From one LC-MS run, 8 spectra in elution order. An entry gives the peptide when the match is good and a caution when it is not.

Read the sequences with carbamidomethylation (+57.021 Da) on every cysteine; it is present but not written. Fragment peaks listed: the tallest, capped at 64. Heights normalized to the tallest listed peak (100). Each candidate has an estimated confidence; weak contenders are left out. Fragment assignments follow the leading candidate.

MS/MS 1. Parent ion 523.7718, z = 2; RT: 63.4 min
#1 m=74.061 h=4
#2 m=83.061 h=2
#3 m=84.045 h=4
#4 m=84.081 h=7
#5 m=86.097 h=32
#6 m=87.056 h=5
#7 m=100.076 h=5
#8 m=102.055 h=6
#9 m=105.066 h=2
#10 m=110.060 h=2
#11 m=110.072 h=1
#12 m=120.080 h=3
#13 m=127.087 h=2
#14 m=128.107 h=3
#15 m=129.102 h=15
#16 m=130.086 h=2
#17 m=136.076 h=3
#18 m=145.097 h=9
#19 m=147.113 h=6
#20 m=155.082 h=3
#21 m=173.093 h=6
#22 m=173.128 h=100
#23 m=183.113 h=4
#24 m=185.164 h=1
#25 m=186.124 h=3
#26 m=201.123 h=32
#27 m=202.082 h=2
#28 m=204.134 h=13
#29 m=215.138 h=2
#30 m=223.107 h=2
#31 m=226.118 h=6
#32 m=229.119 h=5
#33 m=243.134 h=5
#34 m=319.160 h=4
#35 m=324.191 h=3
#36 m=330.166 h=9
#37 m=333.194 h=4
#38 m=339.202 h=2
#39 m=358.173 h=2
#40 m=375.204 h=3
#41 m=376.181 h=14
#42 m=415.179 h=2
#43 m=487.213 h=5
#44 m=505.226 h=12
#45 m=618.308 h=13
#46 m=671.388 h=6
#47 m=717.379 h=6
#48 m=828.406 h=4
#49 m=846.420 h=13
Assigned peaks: 173.128: a2 | 86.097: L/I immonium | 201.123: b2 | 129.102: y1-H2O | 376.181: y4 | 204.134: y2 | 846.420: y8 | 618.308: y6 | 505.226: y5 | 330.166: b3 | 84.081: K-NH3 immonium | 147.113: y1 | 717.379: y7 | 102.055: E immonium | 487.213: y5-H2O | 243.134: internal-IE | 229.119: internal-EV | 828.406: y8-H2O | 319.160: y3 | 84.045: E-H2O immonium | 183.113: b2-H2O | 186.124: y2-H2O | 130.086: y1-NH3 | 415.179: internal-LEGD | 215.138: internal-IE-CO | 358.173: y4-H2O
Best hit: SIEVLEGDGK - almost certain, 99%

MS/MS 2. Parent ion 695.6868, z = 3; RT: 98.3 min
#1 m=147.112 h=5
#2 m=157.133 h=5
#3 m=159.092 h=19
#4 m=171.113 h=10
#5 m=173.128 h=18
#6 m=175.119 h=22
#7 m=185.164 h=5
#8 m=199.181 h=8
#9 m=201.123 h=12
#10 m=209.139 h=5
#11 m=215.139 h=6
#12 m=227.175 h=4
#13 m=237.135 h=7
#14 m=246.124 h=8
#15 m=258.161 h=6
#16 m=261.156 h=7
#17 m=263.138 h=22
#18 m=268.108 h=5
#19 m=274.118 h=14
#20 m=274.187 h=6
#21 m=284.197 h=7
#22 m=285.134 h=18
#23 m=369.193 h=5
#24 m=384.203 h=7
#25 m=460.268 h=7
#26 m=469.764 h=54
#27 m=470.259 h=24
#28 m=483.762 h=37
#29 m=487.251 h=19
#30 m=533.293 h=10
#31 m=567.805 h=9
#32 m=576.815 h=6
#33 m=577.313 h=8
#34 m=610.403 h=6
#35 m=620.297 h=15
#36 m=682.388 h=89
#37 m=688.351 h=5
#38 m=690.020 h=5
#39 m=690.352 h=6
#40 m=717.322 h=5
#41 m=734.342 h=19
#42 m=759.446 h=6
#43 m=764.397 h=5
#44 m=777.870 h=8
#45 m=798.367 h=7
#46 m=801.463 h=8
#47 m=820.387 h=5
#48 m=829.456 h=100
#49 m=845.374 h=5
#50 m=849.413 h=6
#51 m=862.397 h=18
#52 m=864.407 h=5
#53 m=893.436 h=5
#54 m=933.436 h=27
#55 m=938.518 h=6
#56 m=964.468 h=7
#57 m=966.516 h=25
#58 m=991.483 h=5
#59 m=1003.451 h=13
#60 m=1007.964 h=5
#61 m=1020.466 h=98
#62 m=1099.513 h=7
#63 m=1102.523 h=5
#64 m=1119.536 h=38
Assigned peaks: 829.456: b7 | 1020.466: y8 | 682.388: b6 | 1119.536: y9 | 483.762: b8++ | 933.436: y7 | 966.516: b8 | 175.119: y1 | 734.342: y5 | 159.092: W immonium | 285.134: internal-FH | 862.397: y6 | 173.128: a2 | 620.297: y4 | 201.123: b2 | 533.293: b9++ | 567.805: b10-H2O++ | 199.181: internal-LL-CO | 801.463: a7 | 577.313: b10++ isotope | 237.135: internal-HV | 460.268: y3 | 384.203: internal-FHV | 938.518: a8 | 274.187: y2 | 576.815: b10++ | 209.139: internal-HV-CO | 845.374: y6-NH3 | 227.175: internal-LL
Best hit: SLLRPDFHVSAQNCWVR - almost certain, 99%

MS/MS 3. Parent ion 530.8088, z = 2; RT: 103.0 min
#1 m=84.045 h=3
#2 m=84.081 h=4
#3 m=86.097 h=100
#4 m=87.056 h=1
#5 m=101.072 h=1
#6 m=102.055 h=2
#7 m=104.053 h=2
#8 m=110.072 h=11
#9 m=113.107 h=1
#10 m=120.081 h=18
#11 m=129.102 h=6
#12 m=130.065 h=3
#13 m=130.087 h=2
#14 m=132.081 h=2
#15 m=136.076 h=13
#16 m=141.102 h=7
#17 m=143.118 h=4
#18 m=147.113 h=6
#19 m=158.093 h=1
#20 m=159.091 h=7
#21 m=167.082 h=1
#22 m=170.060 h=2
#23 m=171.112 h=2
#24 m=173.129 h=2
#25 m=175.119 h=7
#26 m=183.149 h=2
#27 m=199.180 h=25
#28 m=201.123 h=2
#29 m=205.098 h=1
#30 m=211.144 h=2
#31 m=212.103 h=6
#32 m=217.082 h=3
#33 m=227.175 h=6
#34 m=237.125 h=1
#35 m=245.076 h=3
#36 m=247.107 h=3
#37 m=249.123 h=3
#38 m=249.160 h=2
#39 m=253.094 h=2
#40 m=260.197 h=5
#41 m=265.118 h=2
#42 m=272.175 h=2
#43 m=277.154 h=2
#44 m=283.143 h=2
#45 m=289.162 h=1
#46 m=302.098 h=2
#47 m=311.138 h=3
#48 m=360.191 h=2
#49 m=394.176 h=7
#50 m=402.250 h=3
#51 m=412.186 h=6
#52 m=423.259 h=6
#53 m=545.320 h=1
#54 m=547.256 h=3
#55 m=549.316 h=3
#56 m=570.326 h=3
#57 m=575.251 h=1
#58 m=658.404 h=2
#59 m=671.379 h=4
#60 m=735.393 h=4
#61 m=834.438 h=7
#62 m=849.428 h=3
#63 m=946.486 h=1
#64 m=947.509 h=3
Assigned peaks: 86.097: L/I immonium | 199.180: a2 | 120.081: F immonium | 136.076: Y immonium | 394.176: internal-YTF-H2O | 834.438: y6 | 412.186: internal-YTF | 147.113: y1 | 423.259: y3 | 227.175: b2 | 129.102: y1-H2O | 260.197: y2 | 84.081: K-NH3 immonium | 671.379: y5 | 570.326: y4 | 249.123: internal-TF | 311.138: internal-FY | 947.509: y7 | 247.107: internal-YT-H2O | 283.143: internal-FY-CO | 130.087: y1-NH3 | 277.154: y4-NH3++ | 265.118: internal-YT | 575.251: internal-YTFY | 237.125: internal-YT-CO
Best hit: ILYTFYLK - almost certain, 99%

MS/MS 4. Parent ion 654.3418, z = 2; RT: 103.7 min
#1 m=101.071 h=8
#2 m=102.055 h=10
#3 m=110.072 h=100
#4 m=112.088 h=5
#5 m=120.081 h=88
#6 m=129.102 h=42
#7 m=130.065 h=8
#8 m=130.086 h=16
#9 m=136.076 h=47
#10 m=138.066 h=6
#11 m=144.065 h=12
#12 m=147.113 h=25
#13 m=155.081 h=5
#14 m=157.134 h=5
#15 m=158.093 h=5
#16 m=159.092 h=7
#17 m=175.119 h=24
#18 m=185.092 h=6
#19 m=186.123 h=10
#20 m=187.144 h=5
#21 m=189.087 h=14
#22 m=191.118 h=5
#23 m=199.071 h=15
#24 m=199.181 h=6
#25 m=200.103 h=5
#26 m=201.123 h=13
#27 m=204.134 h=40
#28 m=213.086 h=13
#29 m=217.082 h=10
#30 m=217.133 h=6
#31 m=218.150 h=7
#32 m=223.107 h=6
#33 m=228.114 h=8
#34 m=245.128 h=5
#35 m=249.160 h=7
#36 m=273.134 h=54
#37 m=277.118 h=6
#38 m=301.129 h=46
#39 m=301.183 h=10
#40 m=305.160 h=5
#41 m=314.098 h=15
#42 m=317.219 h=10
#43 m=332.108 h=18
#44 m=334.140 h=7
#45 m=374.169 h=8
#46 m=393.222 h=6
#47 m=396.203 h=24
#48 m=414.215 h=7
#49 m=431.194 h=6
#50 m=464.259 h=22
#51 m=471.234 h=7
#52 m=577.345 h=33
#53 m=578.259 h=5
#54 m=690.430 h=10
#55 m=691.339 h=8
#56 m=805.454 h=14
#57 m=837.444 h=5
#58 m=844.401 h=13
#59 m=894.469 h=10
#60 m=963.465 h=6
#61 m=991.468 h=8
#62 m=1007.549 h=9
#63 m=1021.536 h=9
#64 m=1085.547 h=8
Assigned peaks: 110.072: H immonium | 120.081: F immonium | 273.134: a2 | 136.076: Y immonium | 301.129: b2 | 129.102: y1-H2O | 204.134: y2 | 147.113: y1 | 396.203: b3-H2O | 130.086: y1-NH3 | 844.401: b7 | 317.219: y3 | 102.055: E immonium | 186.123: y2-H2O | 894.469: y8 | 1007.549: y9 | 991.468: b8 | 374.169: internal-PFE | 471.234: b4 | 414.215: b3 | 431.194: internal-GPFE | 277.118: internal-FE | 217.133: internal-PF-CO | 963.465: a8 | 155.081: internal-GP | 837.444: y7 | 245.128: internal-PF
Best hit: HYIGPFEFIGK - almost certain, 99%

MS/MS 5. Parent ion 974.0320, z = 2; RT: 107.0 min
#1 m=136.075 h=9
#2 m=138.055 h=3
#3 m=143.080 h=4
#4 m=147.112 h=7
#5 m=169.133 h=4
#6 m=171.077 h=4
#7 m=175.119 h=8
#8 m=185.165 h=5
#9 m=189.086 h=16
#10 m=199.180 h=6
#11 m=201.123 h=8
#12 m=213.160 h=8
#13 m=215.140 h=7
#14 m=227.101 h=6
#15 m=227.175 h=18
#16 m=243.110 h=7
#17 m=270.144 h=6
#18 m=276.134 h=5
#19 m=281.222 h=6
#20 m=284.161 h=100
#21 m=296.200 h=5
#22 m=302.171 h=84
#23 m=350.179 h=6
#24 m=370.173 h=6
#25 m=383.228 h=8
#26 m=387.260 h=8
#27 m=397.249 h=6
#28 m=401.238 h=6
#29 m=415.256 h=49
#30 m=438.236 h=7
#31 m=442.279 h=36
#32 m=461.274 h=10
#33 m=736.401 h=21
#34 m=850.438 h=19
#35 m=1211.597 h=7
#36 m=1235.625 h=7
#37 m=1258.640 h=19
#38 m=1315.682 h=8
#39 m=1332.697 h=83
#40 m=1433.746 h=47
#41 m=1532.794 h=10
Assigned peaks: 284.161: b3-H2O | 302.171: b3 | 1332.697: y12 | 415.256: b4 | 1433.746: y13 | 736.401: y6 | 850.438: y7 | 227.175: internal-IL | 189.086: b2 | 461.274: y4 | 1532.794: y14 | 1315.682: y12-NH3 | 213.160: internal-LV | 201.123: internal-VT | 387.260: a4 | 215.140: internal-TI | 243.110: internal-QN | 1235.625: y11 | 147.112: y1 | 199.180: internal-IL-CO | 397.249: b4-H2O | 370.173: internal-PSNA | 276.134: internal-FQ | 185.165: internal-LV-CO | 171.077: b2-H2O
Best hit: STILVTPSNALNFQNSIK - almost certain, 99%

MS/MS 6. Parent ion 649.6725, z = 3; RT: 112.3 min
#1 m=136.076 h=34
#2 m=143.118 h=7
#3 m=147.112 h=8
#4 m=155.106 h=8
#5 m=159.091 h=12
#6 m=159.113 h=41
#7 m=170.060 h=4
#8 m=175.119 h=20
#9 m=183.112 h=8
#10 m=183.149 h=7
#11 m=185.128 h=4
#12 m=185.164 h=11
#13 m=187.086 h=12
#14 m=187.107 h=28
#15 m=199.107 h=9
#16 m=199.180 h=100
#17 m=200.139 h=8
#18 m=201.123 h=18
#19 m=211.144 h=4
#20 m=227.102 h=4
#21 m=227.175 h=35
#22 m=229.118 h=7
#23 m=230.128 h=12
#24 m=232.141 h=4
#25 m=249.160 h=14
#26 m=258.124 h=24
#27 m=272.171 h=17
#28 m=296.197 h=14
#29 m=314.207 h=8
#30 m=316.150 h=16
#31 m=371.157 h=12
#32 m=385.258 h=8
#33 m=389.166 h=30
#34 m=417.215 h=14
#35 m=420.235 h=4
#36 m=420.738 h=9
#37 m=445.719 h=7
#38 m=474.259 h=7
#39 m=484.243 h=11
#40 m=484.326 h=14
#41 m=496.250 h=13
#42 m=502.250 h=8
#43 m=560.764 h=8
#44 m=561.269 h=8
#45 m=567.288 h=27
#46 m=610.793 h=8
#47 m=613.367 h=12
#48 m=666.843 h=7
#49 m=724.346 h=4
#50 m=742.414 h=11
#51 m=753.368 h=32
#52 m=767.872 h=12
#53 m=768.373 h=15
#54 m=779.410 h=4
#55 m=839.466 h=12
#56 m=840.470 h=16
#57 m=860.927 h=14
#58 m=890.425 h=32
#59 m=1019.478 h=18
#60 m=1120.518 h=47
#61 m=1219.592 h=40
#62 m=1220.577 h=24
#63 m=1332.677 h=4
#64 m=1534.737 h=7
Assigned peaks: 199.180: a2 | 1120.518: y9 | 159.113: internal-SV-CO | 1219.592: y10 | 227.175: b2 | 136.076: Y immonium | 753.368: y6 | 890.425: y7 | 389.166: internal-SVSD | 187.107: internal-SV | 567.288: y5 | 258.124: internal-WA | 175.119: y1 | 1019.478: y8 | 201.123: internal-IS | 316.150: internal-SDI | 768.373: y13++ isotope | 860.927: y15++ | 296.197: b3-H2O | 496.250: y4 | 230.128: internal-WA-CO | 767.872: y13++ | 159.091: W immonium | 314.207: b3 | 561.269: y9++ isotope | 560.764: y9++ | 183.112: internal-IS-H2O | 229.118: internal-DI | 1534.737: y13 | 666.843: y11++ | 445.719: y7++ | 724.346: y12++ | 232.141: y2 | 1332.677: y11
Best hit: LISVSDIVTEHWATYGR - almost certain, 99%

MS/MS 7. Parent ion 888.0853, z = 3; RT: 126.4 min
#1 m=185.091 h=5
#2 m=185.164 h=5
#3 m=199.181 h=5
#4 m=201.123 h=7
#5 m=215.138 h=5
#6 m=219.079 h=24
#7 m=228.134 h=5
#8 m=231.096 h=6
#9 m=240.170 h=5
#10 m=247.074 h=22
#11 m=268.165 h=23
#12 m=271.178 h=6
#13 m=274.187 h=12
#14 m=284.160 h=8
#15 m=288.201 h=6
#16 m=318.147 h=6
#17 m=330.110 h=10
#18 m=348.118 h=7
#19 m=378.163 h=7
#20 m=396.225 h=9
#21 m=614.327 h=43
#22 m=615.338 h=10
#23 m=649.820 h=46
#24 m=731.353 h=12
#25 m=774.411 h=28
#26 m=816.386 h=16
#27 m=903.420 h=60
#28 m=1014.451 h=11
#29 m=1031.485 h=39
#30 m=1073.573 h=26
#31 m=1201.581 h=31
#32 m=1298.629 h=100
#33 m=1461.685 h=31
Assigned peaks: 1298.629: y11 | 903.420: y7 | 649.820: y11++ | 614.327: y4 | 1031.485: y8 | 1201.581: y10 | 219.079: a2 | 268.165: internal-PGL | 247.074: b2 | 816.386: y6 | 731.353: y12++ | 1014.451: y8-NH3 | 330.110: b3-H2O | 396.225: internal-PGLQ | 348.118: b3 | 201.123: internal-TV | 378.163: internal-TEF | 231.096: internal-TE | 288.201: y2 | 271.178: y2-NH3 | 215.138: internal-LT
Best hit: DMTEFYLTTVYPGLQSSDYYLR - highly likely, 90%

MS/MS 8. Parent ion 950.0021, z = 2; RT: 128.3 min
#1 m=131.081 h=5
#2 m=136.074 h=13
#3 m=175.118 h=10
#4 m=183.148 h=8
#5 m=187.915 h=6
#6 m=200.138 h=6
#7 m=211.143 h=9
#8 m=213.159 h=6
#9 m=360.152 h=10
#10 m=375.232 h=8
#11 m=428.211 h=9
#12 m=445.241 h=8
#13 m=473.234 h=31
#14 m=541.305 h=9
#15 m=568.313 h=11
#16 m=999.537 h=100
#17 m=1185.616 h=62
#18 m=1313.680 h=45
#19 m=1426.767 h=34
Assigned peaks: 999.537: y9 | 1185.616: y10 | 1313.680: y11 | 1426.767: y12 | 473.234: b5 | 568.313: b6-H2O | 360.152: b4 | 175.118: y1 | 375.232: y3 | 445.241: a5 | 131.081: a2
Best hit: TGSNLLQWPVAEVESLR - about even, 60%; alternatively TGSNLIQWPVAEVESLR - less likely, 30%

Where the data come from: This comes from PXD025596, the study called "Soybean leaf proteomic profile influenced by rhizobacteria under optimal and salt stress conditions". Material from Glycine max was analysed. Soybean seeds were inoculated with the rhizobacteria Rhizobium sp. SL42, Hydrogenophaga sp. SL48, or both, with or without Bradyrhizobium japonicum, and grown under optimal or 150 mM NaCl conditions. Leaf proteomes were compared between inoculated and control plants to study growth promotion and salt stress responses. Digest: trypsin. The instrument was Q Exactive HF.